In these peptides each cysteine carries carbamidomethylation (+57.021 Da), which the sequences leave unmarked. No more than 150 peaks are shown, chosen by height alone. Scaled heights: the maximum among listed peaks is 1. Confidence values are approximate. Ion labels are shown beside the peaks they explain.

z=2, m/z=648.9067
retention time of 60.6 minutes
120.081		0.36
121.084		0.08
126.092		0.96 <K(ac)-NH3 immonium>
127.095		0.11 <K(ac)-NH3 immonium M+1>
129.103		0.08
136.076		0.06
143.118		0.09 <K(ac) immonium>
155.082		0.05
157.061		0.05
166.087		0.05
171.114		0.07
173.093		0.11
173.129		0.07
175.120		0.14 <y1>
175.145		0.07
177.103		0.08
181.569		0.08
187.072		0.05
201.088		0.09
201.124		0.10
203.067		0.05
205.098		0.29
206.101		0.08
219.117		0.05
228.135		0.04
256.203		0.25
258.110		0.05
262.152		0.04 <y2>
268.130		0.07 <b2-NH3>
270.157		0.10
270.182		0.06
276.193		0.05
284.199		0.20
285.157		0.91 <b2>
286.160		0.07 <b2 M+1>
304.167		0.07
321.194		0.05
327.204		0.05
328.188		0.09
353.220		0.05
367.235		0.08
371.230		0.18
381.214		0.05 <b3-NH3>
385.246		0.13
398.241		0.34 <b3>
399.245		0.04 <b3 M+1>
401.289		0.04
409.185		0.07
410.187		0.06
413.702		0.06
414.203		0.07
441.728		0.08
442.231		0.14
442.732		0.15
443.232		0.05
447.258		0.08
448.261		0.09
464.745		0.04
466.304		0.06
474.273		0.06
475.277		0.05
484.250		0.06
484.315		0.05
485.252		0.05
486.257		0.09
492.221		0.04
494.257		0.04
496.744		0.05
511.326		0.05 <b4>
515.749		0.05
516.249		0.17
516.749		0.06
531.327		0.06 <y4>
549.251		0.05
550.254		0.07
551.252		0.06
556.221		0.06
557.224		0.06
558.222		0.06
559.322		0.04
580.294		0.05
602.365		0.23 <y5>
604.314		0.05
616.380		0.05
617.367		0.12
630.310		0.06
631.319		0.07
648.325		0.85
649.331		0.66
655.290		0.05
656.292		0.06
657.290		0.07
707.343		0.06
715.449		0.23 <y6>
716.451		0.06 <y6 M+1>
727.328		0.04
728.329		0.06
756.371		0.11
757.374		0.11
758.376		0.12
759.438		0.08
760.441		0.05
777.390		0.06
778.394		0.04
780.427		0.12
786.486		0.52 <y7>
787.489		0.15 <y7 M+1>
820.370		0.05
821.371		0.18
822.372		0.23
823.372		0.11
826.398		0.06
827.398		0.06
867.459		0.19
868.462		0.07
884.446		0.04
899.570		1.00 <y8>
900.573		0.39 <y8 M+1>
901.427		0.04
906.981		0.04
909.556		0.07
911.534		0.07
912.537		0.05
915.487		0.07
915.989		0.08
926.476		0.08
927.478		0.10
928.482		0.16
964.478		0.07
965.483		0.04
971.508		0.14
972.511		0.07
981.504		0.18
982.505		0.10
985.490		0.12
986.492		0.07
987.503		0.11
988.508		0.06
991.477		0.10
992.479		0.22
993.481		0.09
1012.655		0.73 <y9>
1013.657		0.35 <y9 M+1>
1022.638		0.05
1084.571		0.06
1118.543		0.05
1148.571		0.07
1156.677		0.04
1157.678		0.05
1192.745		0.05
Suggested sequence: NK(ac)ILAIAK(ac)VSR, probability 0.90
PTMs: acetylation on K2 and acetylation on K8 | Theoretical neutral mass: 1295.7925 Da | Explained intensity: 35% | Backbone bonds with an ion: 8 of 10 | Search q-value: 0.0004 | Protein match: Serine/threonine-protein phosphatase 2B catalytic subunit A1 (CNA1, P23287) | Residues: 460-470 | Taxon: Saccharomyces cerevisiae

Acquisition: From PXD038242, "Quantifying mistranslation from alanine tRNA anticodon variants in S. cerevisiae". In terms of species, the sample is from Saccharomyces cerevisiae. Bead-beating lysis, reduction/alkylation, LysC digestion (or Sulfo-NHS acetylation plus trypsin for Lys variants), C18 stage-tip desalting; C18 nanoLC 95-min gradient, Orbitrap Eclipse data-dependent HCD MS/MS. Experimental condition: material: cells; medium: medium lacking leucine and uracil. Enzyme used for proteolysis: trypsin. Setup: Orbitrap Eclipse, HCD.